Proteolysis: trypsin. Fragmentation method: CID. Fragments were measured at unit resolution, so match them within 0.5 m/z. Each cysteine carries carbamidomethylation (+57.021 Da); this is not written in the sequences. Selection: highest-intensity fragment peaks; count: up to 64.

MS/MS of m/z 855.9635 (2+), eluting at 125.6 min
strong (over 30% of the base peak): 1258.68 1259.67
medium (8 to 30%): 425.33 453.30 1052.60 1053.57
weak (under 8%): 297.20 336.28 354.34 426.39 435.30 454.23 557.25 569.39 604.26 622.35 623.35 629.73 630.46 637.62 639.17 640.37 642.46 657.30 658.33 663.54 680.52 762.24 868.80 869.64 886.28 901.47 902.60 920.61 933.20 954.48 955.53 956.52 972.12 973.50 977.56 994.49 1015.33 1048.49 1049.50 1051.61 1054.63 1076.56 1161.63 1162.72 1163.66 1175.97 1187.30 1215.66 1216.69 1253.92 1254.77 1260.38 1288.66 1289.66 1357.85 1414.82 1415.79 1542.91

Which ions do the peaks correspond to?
[(901.47, "y7"), (1048.49, "y8 +F"), (1258.68, "y10 +PL"), (629.73, "y10^2"), (1414.82, "y12 +GV"), (1542.91, "y14 +GA"), (354.34, "b5"), (453.30, "b6 +V"), (1288.66, "b13"), (435.30, "b6-H2O"), (955.53, "b10-H2O"), (425.33, "a6"), (454.23, "b6 isotope"), (902.60, "y7 isotope"), (956.52, "b10-H2O isotope"), (1049.50, "y8 isotope"), (1259.67, "y10 isotope"), (1289.66, "b13 isotope"), (1415.79, "y12 isotope")]

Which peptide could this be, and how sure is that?
1. PAGAGVPLFYTVDLYK [confident, 99%]

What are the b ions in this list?
b5, b6 and b13.

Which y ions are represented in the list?
y7, y8, y10, y12 and y14.

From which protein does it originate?
Uncharacterized protein (Bd3604, Q6MHE5, Bdellovibrio bacteriovorus), residues 253 to 268.

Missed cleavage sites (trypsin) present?
None were missed.